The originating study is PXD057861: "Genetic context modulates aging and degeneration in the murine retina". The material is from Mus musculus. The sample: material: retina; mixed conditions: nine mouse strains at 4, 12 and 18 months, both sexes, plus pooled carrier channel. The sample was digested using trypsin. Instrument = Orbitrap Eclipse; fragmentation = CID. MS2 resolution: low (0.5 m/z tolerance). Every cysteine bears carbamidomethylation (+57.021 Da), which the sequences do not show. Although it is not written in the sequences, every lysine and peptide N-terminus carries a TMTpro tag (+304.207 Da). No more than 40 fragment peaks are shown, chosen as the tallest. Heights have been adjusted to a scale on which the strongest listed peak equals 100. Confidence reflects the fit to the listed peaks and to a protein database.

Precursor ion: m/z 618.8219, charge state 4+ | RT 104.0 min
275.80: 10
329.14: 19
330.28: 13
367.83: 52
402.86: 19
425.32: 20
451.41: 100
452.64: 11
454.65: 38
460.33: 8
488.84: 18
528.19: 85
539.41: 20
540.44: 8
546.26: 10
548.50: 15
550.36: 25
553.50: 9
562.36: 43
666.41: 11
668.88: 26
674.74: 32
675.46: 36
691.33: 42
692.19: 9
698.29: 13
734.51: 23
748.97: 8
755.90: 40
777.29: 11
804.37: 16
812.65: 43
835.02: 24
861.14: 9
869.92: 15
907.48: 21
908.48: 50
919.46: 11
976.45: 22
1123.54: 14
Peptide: EQELDGFEEELDPSVK 0.99
Calculated mass: 2471.2565 Da
Mass error: +0.8 ppm
Explained intensity: 63%
Protein: ABC-type organic anion transporter ABCA8A (Abca8a, Q8K442)
Location: 1596-1611
Taxon: Mus musculus
Residues whose order the peaks leave open: E1-Q2, E3-L4, P13-S14
Interpreted peaks:
451.41: y1
550.36: y2
275.80: y2^2
734.51: y4
367.83: y4^2
425.32: y5^2
546.26: y7^2
675.46: y9^2
748.97: y10^2
777.29: y11^2
835.02: y12^2
562.36: b2
804.37: b4
402.86: b4^2
919.46: b5
460.33: b5^2
976.45: b6
488.84: b6^2
1123.54: b7
755.90: b10^2
812.65: b11^2
869.92: b12^2
666.41: y9-18^2
861.14: b12-18^2
691.33: b3 or b9^2